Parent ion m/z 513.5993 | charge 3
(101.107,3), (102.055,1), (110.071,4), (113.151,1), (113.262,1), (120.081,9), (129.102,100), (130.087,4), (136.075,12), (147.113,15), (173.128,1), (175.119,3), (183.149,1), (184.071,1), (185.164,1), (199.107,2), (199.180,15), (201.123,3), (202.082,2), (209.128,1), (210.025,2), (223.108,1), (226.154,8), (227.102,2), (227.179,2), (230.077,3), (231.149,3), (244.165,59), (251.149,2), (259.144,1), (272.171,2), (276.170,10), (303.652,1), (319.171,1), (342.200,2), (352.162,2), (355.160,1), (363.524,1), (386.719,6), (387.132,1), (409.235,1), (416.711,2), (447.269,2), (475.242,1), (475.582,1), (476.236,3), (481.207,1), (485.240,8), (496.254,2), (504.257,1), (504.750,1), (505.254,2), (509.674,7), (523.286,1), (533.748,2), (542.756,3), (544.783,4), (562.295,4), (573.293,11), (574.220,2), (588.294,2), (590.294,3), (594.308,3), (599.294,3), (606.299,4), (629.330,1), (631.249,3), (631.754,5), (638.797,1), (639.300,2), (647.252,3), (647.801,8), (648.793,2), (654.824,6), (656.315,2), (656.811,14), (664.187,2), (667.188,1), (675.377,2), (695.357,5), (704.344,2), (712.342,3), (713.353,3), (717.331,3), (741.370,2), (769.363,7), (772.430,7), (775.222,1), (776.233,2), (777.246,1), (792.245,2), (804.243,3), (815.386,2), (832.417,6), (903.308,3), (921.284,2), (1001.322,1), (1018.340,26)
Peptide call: LIDLN[Deamidated]HHTGQHPR
Match confidence: secure
Modifications: deamidation on N5
Elemental formula: C66H103N23O20
Precursor mass error: +0.7 ppm
Explained intensity: 19%
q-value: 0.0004
Neutral mass: 1537.776 Da
Residues whose order the peaks leave open: G9-Q10
Matched peaks: 175.119: y1 +R; 272.171: y2 +P; 409.235: y3 +H; 594.308: y5 +GQ; 695.357: y6 +T; 832.417: y7 +H; 416.711: y7(2+); 485.240: y8(2+) +H; 542.756: y9(2+) +N[Deamidated]; 599.294: y10(2+) +L; 656.811: y11(2+) +D; 713.353: y12(2+) +I; 227.179: b2 +LI; 342.200: b3 +D; 815.386: y7-NH3; 476.236: y8-H2O(2+); 533.748: y9-H2O(2+); 590.294: y10-H2O(2+); 647.801: y11-H2O(2+); 704.344: y12-H2O(2+); 199.180: a2; 110.071: immonium H

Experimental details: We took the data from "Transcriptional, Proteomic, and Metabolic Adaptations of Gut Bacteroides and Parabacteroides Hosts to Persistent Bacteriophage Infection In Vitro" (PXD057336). Protein digestion was performed with trypsin. The measurements used Orbitrap Exploris 480 as the mass spectrometer and HCD for fragmentation.